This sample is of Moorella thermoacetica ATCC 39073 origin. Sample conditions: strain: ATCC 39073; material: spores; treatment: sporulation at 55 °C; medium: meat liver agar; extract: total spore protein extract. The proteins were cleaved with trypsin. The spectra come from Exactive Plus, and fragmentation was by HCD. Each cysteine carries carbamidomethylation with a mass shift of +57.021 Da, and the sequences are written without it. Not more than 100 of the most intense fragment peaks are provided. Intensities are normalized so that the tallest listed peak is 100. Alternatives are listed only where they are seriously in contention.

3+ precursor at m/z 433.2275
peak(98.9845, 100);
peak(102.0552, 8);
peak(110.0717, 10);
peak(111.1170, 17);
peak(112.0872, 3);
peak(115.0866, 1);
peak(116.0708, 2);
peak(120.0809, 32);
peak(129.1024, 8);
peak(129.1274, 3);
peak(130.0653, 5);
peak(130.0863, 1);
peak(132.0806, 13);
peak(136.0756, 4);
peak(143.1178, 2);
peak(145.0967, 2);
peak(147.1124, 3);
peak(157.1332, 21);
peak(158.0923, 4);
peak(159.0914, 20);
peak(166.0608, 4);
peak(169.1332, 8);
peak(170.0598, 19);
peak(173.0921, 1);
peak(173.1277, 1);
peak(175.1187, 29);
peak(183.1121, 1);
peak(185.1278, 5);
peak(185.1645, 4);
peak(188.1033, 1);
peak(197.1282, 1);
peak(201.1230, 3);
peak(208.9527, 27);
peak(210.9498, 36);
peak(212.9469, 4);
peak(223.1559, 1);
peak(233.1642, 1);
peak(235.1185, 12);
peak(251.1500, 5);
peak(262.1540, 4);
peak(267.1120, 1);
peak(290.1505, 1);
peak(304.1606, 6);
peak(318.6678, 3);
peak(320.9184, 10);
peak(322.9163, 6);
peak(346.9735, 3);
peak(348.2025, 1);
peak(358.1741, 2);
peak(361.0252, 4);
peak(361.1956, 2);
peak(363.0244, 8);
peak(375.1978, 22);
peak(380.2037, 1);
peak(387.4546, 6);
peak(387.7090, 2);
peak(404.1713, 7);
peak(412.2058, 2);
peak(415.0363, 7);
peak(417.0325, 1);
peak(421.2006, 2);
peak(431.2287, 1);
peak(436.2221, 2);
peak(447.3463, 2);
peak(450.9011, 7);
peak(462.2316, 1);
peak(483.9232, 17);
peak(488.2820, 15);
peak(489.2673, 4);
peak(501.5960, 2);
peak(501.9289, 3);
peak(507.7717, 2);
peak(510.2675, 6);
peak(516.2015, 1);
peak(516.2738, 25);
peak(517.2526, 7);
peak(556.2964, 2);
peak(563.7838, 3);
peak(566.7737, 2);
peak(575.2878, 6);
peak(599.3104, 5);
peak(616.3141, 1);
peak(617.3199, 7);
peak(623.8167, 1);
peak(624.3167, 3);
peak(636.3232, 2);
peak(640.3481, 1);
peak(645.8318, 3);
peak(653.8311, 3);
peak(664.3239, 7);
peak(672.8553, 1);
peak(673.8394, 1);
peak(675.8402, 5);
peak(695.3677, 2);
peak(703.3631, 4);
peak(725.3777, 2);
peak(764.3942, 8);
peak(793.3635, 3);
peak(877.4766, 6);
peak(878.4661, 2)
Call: WPHLFELAER
How sure: firm, 99%
Formula: C62H88N16O15
Theoretical neutral mass: 1296.6615 Da
Share of listed intensity explained: 30%
Backbone bonds with an ion: 9 of 9
Neutral mass: 1296.661 Da
Residues whose order the peaks leave open: none
Annotation:
mz,ion
102.0552,immonium E
110.0717,immonium H
112.0872,immonium R-NH3
120.0809,immonium F
158.0923,y1-NH3
159.0914,immonium W
175.1187,y1
188.1033,y3^2
304.1606,y2
348.2025,internal PHL
358.1741,y3-NH3
375.1978,y3
421.2006,b3
488.2820,y4
507.7717,y8^2
516.2738,b4-H2O
556.2964,y9^2
599.3104,y5-H2O
617.3199,y5
624.3167,internal PHLFE
764.3942,y6
877.4766,y7